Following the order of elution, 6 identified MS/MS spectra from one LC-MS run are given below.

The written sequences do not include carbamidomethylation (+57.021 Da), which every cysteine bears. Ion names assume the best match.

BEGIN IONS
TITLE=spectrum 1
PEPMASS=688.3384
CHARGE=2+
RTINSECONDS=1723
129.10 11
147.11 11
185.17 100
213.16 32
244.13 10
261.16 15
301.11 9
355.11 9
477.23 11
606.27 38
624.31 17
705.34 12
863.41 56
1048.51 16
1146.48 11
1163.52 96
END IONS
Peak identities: {"y1": 147.11, "y2": 261.16, "y4": 477.23, "y5": 606.27, "y6": 705.34, "y8": 863.41, "y11": 1163.52, "b2": 213.16, "y1-18": 129.10, "y2-17": 244.13, "a2": 185.17, "int. DGQ": 301.11}
Putative peptide: LVDGQGTVESENK
Estimated confidence: 0.99
Mass error: -0.3 ppm; Organism: Solanum lycopersicum

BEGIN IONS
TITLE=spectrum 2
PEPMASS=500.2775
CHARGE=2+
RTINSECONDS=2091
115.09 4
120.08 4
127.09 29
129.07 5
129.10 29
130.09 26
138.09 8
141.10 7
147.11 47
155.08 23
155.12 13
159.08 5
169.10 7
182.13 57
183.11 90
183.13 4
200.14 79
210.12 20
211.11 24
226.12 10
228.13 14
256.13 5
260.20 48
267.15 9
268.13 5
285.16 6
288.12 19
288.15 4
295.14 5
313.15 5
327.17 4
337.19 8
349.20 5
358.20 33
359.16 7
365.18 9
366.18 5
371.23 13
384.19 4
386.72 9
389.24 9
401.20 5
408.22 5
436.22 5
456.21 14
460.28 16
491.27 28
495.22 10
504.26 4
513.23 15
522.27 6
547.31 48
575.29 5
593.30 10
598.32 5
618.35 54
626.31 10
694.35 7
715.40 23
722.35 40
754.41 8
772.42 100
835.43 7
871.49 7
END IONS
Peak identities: {"y1": 147.11, "y2": 260.20, "y3": 389.24, "y4": 460.28, "y5": 547.31, "y6": 618.35, "y7": 715.40, "y7(2+)": 358.20, "y8": 772.42, "y8(2+)": 386.72, "y9": 871.49, "b2": 228.13, "b3": 285.16, "y1-18": 129.10, "y1-17": 130.09, "y3-18": 371.23, "y7-18(2+)": 349.20, "y8-18": 754.41, "b2-18": 210.12, "b2-17": 211.11, "b3-18": 267.15, "b3-17": 268.13, "b4-17": 365.18, "b5-17": 436.22, "b6-18": 522.27, "b7-18": 593.30, "b8-18": 722.35, "b9-18": 835.43, "a2": 200.14, "p-18(2+)": 491.27, "int. GP-28": 127.09, "int. PA-28": 141.10, "int. GP": 155.08, "int. AS": 159.08, "int. PA": 169.10, "int. GPA": 226.12, "int. PAS": 256.13, "int. SAE": 288.12, "int. GPAS": 313.15, "int. PASA": 327.17, "int. ASAE": 359.16, "int. SAEI": 401.20, "int. PASAE": 456.21}
Putative peptide: QVGPASAEIK
Estimated confidence: 0.99
Mass error: +0.8 ppm; Organism: Solanum lycopersicum

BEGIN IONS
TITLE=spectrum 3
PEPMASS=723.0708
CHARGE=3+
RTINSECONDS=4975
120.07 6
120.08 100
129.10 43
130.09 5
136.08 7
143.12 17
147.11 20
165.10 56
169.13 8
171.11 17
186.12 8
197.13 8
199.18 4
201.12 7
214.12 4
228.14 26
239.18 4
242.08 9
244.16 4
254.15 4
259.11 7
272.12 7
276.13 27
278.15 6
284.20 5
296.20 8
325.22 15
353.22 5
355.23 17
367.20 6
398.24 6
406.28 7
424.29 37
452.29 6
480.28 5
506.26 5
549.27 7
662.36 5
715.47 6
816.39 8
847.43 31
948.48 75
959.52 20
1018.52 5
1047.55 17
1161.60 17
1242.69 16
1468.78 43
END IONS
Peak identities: {"y1": 147.11, "y6": 715.47, "y8(2+)": 480.28, "y11": 1242.69, "y13": 1468.78, "b2": 276.13, "b12(2+)": 662.36, "y1-18": 129.10, "y1-17": 130.09, "b2-17": 259.11, "int. PVK": 325.22, "int. IQI": 355.23, "int. PVKV": 424.29, "imm. F": 120.08}
Putative peptide: FQPVKVPEPSVDETIQILK
Estimated confidence: 0.90
Mass error: -1.4 ppm; Organism: Solanum lycopersicum

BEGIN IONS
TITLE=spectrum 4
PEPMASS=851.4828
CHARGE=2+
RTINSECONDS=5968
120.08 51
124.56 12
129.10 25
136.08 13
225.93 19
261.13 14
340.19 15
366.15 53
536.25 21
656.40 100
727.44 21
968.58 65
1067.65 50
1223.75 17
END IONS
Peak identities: {"y6": 656.40, "y7": 727.44, "y10": 968.58, "y11": 1067.65, "y13": 1223.75, "b3": 366.15, "b5": 536.25, "y1-18": 129.10, "int. M[+15.9949]L": 261.13, "int. PEI": 340.19, "imm. F": 120.08}
Putative peptide: FAM[+15.9949]LGVVGAIAPEILGK
Estimated confidence: 0.90
Mass error: -1.4 ppm; Organism: Solanum lycopersicum

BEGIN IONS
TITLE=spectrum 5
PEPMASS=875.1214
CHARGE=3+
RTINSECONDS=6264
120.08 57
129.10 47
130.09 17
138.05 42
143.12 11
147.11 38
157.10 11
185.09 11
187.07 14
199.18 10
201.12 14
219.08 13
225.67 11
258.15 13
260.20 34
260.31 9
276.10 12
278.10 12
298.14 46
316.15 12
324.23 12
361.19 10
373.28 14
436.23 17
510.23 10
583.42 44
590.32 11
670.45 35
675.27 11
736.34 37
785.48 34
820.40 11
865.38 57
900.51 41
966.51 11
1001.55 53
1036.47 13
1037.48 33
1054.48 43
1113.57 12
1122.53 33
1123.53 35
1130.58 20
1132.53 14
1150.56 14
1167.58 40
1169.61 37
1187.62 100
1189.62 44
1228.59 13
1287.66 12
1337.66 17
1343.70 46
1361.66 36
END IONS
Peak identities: {"y1": 147.11, "y2": 260.20, "y3": 373.28, "y5": 583.42, "y6": 670.45, "y7": 785.48, "y8": 900.51, "y9": 1001.55, "y10": 1130.58, "y11": 1187.62, "y13": 1343.70, "b3": 316.15, "b9": 1054.48, "b10": 1167.58, "b12": 1337.66, "y1-18": 129.10, "y1-17": 130.09, "y10-17": 1113.57, "y11-18": 1169.61, "b3-18": 298.14, "b9-18": 1036.47, "int. GV": 157.10, "int. SP": 185.09, "int. GE": 187.07, "int. SI": 201.12, "int. PLL": 324.23, "imm. F": 120.08}
Putative peptide: DSIFDKNFSLLGVGETDDSPLLLK
Estimated confidence: 0.99
Mass error: -0.2 ppm; Organism: Solanum lycopersicum

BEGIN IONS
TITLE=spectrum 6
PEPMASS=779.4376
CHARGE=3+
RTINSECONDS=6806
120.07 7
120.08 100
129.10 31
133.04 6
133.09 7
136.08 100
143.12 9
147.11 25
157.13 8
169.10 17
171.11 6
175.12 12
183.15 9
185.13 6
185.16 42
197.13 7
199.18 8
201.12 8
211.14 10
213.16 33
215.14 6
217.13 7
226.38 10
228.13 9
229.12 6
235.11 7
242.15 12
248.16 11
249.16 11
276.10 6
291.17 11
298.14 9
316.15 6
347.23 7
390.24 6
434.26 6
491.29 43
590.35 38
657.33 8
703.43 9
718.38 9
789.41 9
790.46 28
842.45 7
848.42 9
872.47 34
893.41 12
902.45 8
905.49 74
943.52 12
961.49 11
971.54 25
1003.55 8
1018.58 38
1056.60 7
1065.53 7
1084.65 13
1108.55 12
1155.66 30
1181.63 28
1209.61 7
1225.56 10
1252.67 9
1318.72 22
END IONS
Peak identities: {"y1": 147.11, "y2": 248.16, "y3": 347.23, "y4": 434.26, "y5": 491.29, "y6": 590.35, "y7": 703.43, "y8": 790.46, "y9": 905.49, "y10": 1018.58, "y11": 1181.63, "y12": 1252.67, "b2": 213.16, "b8": 872.47, "b9": 971.54, "b11": 1155.66, "b12": 1318.72, "y1-18": 129.10, "y19-17(2+)": 1003.55, "b18-17(2+)": 943.52, "a2": 185.16, "int. LA-28": 157.13, "int. LA": 185.13, "int. LT-18": 197.13, "int. SL": 201.12, "int. LT": 215.14, "int. LD": 229.12, "int. AY": 235.11, "imm. Y": 136.08}
Putative peptide: VLTSEDKVVLAYLDSLVGSVTK
Estimated confidence: 0.99
Mass error: +1.0 ppm; Organism: Solanum lycopersicum

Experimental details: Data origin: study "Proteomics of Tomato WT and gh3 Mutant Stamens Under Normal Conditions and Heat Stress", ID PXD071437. Taxonomy: Solanum lycopersicum. Enzyme used for proteolysis: trypsin. Data were collected on Q Exactive.